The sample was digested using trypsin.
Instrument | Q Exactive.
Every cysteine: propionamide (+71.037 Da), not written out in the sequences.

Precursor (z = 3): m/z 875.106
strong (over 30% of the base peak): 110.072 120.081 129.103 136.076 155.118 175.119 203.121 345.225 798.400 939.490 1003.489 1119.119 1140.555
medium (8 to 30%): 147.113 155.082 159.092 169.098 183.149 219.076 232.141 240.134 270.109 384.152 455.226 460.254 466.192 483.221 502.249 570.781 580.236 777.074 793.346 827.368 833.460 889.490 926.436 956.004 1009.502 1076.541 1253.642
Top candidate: VMPGDNVNMVVTLIHPIAM[Oxidation]DDGLR [90%]
Cleavages seen: 10 of 23; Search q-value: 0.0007; Termini: one end was not made by the enzyme
Explained peaks:
Imm-H 110.07
y1 175.12
a2 203.12
internal PGD 270.11
y3 345.23
internal PGDN 384.15
y4 460.25
internal PGDNV 483.22
y9^2 502.25
y10^2 570.78
y7 793.35
b8 827.37
y15^2 833.46
y9-CH4SO 939.49
y17^2 956.00
y9 1003.49
y10 1140.56
y11 1253.64